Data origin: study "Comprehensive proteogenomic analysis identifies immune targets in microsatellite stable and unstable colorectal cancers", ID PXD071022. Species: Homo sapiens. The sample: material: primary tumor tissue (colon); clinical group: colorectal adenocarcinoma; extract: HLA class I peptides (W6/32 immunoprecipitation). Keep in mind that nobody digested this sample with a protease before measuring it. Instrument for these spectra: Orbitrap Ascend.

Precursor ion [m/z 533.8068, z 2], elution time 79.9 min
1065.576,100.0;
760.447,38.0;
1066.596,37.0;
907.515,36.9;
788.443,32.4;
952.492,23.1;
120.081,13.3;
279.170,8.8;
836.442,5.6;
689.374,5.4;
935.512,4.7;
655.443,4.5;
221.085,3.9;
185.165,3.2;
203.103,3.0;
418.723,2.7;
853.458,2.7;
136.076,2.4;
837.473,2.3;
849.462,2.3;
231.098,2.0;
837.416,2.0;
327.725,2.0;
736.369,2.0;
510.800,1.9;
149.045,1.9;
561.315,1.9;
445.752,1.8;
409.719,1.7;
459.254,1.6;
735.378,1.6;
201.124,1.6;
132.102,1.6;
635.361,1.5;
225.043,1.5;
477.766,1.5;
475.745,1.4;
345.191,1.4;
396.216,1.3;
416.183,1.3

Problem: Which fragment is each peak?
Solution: 132.102 (y_1 +L), 279.170 (y_2 +F), 561.315 (b_4), 689.374 (b_6 +GA), 345.191 (b_6^2+), 788.443 (b_7 +V), 935.512 (b_8 +F), 459.254 (b_8-H2O^2+), 760.447 (a_7), 907.515 (a_8), 120.081 (imm. F)

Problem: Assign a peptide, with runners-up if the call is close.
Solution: REKFGAVFL
Probability correct: 98%

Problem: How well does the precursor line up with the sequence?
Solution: Theoretical m/z = 533.8058, thus error = +1.8 ppm.

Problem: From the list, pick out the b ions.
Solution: b4, b6, b7 and b8.

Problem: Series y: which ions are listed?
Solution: y1 and y2.